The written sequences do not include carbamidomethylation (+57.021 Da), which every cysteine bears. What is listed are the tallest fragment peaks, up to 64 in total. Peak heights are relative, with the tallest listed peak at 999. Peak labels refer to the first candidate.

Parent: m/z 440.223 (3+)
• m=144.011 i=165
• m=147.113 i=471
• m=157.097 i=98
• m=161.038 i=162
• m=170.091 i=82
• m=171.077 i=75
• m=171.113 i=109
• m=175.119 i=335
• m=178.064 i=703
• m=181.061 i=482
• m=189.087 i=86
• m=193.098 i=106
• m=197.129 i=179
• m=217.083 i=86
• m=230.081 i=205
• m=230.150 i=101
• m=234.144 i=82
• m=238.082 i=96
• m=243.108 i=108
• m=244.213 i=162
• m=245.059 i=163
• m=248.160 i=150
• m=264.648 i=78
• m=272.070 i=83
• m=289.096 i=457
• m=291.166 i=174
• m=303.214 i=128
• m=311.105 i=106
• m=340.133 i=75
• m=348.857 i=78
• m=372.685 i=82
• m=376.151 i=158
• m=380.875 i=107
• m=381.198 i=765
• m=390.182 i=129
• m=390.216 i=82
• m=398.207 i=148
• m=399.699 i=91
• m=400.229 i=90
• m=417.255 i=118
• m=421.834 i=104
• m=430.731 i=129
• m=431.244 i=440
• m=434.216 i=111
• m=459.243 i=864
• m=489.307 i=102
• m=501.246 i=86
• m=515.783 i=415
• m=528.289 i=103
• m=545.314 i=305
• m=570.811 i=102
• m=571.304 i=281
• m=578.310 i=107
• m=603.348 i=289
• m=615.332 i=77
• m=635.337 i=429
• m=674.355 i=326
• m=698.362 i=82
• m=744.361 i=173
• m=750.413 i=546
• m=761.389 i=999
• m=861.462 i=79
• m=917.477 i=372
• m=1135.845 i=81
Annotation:
mz,ion
175.119,y1
303.214,y2
417.255,y3
545.314,y4
674.355,y5
761.389,y6
381.198,y6^2
430.731,y7^2
917.477,y8
459.243,y8^2
515.783,y9^2
289.096,b2
400.229,y3-NH3
528.289,y4-NH3
264.648,y4-NH3^2
744.361,y6-NH3
372.685,y6-NH3^2
570.811,y10-H2O^2
571.304,y10-NH3^2
272.070,b2-NH3
434.216,precursor-H2O^3
157.097,internal GV
171.113,internal IG
189.087,internal SE-CO
217.083,internal SE
243.108,internal QN
Sequence: CQIGVSEQNKR
Chance of being right: 99%
Theoretical neutral mass: 1317.6459 Da
Matched intensity: 49%
Bond coverage: 9 of 10
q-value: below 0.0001
Precursor neutral mass: 1317.647 Da
Residues whose order the peaks leave open: C1-Q2

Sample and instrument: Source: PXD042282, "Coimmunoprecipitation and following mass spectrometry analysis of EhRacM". This one is from Entamoeba histolytica HM-1:IMSS. Digestion of the proteins employed trypsin. Spectrometer: Orbitrap Fusion Lumos.